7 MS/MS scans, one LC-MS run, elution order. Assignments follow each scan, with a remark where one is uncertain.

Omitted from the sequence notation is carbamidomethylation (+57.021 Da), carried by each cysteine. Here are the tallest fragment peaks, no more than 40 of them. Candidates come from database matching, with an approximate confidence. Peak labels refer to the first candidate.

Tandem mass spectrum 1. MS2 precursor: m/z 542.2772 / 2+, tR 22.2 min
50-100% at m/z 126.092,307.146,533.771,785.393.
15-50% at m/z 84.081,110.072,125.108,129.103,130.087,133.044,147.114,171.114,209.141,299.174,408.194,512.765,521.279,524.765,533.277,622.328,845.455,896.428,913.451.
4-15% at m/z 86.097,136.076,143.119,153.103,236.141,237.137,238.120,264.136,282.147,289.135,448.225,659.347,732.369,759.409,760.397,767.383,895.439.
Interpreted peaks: 147.114: y1, 307.146: y2, 408.194: y3, 521.279: y4, 622.328: y5, 785.393: y6, 913.451: y7, 171.114: b1, 299.174: b2, 282.147: b4²⁺, 129.103: y1-H2O, 130.087: y1-NH3, 289.135: y2-H2O, 767.383: y6-H2O, 895.439: y7-H2O, 896.428: y7-NH3, 448.225: y7-H2O²⁺, 659.347: b5-NH3, 759.409: b6-H2O, 760.397: b6-NH3, 143.119: a1, 533.277: p-H2O²⁺, 533.771: p-NH3²⁺, 84.081: imm K-NH3, 86.097: imm L/I, 133.044: imm C(cam), 136.076: imm Y
Suggested sequence: (+42.01)-KQYTLTCK
Est. probability: 0.90
Stretches of unproven order: none

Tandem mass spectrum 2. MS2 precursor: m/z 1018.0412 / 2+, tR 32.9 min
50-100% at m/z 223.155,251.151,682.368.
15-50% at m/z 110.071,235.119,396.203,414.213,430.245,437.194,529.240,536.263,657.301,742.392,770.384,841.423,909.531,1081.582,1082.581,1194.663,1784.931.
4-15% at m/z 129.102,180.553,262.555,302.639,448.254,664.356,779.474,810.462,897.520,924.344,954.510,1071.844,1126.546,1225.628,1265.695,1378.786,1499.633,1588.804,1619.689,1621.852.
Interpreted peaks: 448.254: y3, 682.368: y5, 810.462: y6, 909.531: y7, 1081.582: y9, 1194.663: y10, 1265.695: y11, 1378.786: y12, 1621.852: y14, 1784.931: y15, 251.151: b2, 414.213: b3, 529.240: b4, 657.301: b5, 770.384: b6, 841.423: b7, 954.510: b8, 1126.546: b10, 1225.628: b11, 129.102: y1-H2O, 430.245: y3-H2O, 396.203: b3-H2O, 223.155: a2, 742.392: a6, 235.119: internal PH, 437.194: internal PHW(+15.99), 536.263: internal PHW(+15.99)V, 110.071: imm H, 1082.581: y9 isotope
Suggested sequence: HIYDQLALGDVKPHW(+15.99)VK
Est. probability: 0.75

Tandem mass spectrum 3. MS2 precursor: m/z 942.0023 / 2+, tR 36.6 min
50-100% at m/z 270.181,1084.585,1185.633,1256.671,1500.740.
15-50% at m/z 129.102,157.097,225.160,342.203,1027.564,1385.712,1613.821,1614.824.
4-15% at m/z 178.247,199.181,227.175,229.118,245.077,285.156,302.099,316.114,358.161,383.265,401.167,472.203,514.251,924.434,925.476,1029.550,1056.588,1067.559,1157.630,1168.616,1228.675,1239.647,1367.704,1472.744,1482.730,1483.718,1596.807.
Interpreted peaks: 1027.564: y10, 1084.585: y11, 1185.633: y12, 1256.671: y13, 1385.712: y14, 1500.740: y15, 1613.821: y16, 157.097: b2, 270.181: b3, 383.265: b4, 1067.559: y11-NH3, 1168.616: y12-NH3, 1239.647: y13-NH3, 1367.704: y14-H2O, 1482.730: y15-H2O, 1483.718: y15-NH3, 1596.807: y16-NH3, 129.102: a2, 199.181: internal II-CO, 227.175: internal II, 229.118: internal ID, 245.077: internal DE, 285.156: internal GVQ, 316.114: internal DEA, 342.203: internal IID, 358.161: internal IDE, 1614.824: y16 isotope
Suggested sequence: GVIIDEATGKGVQGVT(-18.01)SNR
Est. probability: 0.20
Other contenders: GVIIDEATGKGVQGVTS(-18.01)NR 0.20
Same sequence; the site is what is uncertain.

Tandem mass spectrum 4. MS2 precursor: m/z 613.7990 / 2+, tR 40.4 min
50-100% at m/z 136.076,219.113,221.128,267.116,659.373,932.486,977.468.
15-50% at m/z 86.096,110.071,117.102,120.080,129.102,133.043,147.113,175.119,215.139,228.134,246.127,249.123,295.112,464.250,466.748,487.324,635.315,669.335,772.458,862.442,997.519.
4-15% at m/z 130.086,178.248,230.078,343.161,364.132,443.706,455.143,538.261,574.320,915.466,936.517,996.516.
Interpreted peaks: 147.113: y1, 487.324: y4, 659.373: y6, 772.458: y7, 932.486: y8, 466.748: y8²⁺, 295.112: b2, 455.143: b3, 129.102: y1-H2O, 130.086: y1-NH3, 915.466: y8-NH3, 267.116: a2, 228.134: internal NL, 230.078: internal N(+0.98)N, 343.161: internal N(+0.98)NL, 86.096: imm L/I, 133.043: imm C(cam), 136.076: imm Y
Suggested sequence: YMCLGN(+0.98)NLLK
Est. probability: 0.90
Stretches of unproven order: Y1-M2, G5-N6, N7-L9

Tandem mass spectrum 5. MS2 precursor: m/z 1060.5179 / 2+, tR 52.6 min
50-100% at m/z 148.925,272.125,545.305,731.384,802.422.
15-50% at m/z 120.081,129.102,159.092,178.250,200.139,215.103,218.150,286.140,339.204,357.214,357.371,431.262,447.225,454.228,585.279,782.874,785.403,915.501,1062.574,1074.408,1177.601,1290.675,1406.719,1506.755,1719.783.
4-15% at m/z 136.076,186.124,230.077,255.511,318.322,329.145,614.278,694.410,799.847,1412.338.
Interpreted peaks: 218.150: y2, 431.262: y4, 545.305: y5, 731.384: y6, 802.422: y7, 915.501: y8, 1062.574: y9, 1177.601: y10, 1290.675: y11, 1506.755: y13, 215.103: b2, 272.125: b3, 614.278: b6, 129.102: y1-H2O, 200.139: y2-H2O, 230.077: internal ND, 286.140: internal N(+0.98)GL, 447.225: internal DFIA, 120.081: imm F, 159.092: imm W
Suggested sequence: VN(+0.98)GLNDTDIDFIAWNNVAK
Est. probability: 0.95
Stretches of unproven order: V1-N2, L4-D6, T7-D8, N16-V17, A18-K19

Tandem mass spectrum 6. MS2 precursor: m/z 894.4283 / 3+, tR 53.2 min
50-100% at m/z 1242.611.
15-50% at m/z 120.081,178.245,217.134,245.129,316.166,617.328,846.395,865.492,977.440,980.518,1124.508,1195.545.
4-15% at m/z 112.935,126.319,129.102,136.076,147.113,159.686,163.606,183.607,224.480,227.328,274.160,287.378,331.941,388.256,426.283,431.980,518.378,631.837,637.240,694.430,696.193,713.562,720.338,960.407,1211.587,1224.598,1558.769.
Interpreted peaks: 147.113: y1, 388.256: y3, 617.328: y6, 846.395: y8, 977.440: y9, 1124.508: y10, 1195.545: y11, 720.338: y13²⁺, 426.283: b4, 865.492: b8, 980.518: b9, 1242.611: b11, 129.102: y1-H2O, 960.407: y9-NH3, 1224.598: b11-H2O, 217.134: internal PF-CO, 245.129: internal PF, 316.166: internal PFA, 120.081: imm F
Suggested sequence: GLVRPNIDDFDPFAFMNDGGDIQK
Est. probability: 0.90
Termini: one end was not made by the enzyme
Stretches of unproven order: G1-R4, P5-D8, F10-D11, P12-F13, N17-D18, G19-D21, I22-Q23

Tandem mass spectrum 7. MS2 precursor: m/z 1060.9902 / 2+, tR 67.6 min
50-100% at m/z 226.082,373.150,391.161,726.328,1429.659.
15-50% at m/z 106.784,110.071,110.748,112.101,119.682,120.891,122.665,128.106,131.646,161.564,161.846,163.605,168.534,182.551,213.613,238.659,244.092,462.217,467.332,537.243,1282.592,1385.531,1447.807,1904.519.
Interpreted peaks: 462.217: y4, 726.328: y6, 1429.659: y11, 244.092: b2, 391.161: b3, 226.082: b2-H2O, 373.150: b3-H2O
Suggested sequence: (+42.01)-NSFSTLFQEWLTYDEAK
Est. probability: 0.35

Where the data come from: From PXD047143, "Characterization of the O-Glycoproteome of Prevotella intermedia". The biological material was derived from Prevotella intermedia ATCC 25611 = DSM 20706. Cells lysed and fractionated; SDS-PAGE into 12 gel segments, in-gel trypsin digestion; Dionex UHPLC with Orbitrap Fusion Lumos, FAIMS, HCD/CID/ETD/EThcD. Recorded for this sample: strain: ATCC 25611. Digest: trypsin. Tandem mass spectra were obtained on Orbitrap Fusion Lumos.